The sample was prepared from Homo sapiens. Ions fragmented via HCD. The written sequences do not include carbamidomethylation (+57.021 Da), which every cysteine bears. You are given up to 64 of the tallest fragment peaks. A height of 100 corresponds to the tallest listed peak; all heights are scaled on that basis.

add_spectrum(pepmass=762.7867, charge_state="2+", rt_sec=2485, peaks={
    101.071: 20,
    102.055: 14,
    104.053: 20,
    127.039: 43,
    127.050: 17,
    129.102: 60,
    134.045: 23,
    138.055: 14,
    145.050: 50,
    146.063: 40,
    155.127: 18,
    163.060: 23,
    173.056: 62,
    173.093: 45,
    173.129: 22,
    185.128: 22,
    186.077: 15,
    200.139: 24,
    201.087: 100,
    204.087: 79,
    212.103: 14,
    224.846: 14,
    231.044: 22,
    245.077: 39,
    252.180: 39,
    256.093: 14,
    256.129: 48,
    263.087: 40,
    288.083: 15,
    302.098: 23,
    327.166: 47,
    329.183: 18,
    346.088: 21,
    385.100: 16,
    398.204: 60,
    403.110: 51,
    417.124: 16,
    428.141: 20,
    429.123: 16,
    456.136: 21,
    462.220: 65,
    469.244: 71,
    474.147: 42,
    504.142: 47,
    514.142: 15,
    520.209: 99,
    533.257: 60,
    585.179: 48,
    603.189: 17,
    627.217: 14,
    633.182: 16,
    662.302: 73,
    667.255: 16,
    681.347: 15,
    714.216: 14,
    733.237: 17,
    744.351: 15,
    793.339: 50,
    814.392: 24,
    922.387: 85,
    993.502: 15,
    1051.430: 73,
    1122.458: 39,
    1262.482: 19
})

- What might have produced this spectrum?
  GDDDAEEMEAKAED, firm

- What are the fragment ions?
  134.045 is y1+ | 263.087 is y2+ | 462.220 is y4+ | 533.257 is y5+ | 662.302 is y6+ | 793.339 is y7+ | 922.387 is y8+ | 1051.430 is y9+ | 1122.458 is y10+ | 173.056 is b2+ | 288.083 is b3+ | 403.110 is b4+ | 474.147 is b5+ | 603.189 is b6+ | 1262.482 is b12+ | 245.077 is y2-H2O+ | 385.100 is b4-H2O+ | 456.136 is b5-H2O+ | 585.179 is b6-H2O+ | 714.216 is b7-H2O+ | 302.098 is int. DDA | 329.183 is int. EAK | 346.088 is int. DDD | 417.124 is int. DDDA | 102.055 is E immonium | 104.053 is M immonium

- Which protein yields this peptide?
  Eukaryotic translation initiation factor 2 subunit 1 (EIF2S1, P05198), residues 302 to 315.

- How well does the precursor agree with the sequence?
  +1.2 ppm, based on a calculated m/z of 762.7858.

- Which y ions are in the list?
  y1, y2, y4, y5, y6, y7, y8, y9 and y10.

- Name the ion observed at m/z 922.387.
  m/z 922.387 corresponds to y8+, i.e. the last 8 residues (EMEAKAED), charge 1+.